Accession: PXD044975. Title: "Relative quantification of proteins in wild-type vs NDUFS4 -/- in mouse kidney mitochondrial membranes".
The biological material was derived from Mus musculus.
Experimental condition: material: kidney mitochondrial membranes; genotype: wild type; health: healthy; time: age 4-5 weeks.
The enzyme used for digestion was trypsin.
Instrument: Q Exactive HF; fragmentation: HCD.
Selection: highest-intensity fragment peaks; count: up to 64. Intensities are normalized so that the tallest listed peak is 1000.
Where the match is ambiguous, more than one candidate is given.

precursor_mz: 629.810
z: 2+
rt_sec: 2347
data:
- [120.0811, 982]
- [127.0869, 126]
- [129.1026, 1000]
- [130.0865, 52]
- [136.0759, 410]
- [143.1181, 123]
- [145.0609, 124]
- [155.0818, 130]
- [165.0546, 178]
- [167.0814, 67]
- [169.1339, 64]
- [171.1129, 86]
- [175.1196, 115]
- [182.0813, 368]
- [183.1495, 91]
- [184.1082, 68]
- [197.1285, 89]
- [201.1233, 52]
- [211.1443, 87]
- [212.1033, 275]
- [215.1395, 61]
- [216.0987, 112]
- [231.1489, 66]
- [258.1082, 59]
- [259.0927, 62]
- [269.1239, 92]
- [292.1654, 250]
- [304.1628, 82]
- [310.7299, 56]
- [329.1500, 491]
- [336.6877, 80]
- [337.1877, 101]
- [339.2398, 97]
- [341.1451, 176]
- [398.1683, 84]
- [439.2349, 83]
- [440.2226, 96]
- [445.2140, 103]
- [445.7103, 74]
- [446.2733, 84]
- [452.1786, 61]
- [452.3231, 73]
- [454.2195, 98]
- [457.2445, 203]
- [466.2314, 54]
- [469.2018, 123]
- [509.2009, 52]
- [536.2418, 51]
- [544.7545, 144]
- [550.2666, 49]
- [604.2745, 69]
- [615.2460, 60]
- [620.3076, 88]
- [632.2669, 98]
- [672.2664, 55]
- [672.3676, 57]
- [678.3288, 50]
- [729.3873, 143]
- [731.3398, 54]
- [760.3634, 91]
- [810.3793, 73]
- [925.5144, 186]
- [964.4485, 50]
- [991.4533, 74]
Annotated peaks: [(182.08, "y1"), (329.15, "y2"), (457.24, "y3"), (620.31, "y4"), (991.45, "y7"), (544.75, "y8^2"), (171.11, "b2"), (439.23, "y3-H2O"), (440.22, "y3-NH3"), (731.34, "y5-NH3"), (536.24, "y8-NH3^2"), (143.12, "a2"), (269.12, "int GPN"), (341.15, "int PNE"), (398.17, "int GPNE"), (469.20, "int PNEQ"), (632.27, "int PNEQY"), (760.36, "int PNEQYK"), (120.08, "immonium F"), (136.08, "immonium Y")]
Suggested sequence: LGPNEQYKFY
Conf.: very high
Molecular formula: C60H83N13O17
Calculated monoisotopic mass: 1257.6030 Da
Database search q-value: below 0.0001
Protein match: Cytochrome c oxidase subunit NDUFA4 (Ndufa4, Q62425)
Observed mass: 1257.605 Da
Peptide ends: one end was not made by the enzyme
Residues the ladder does not order: L1-G2, N4-Q6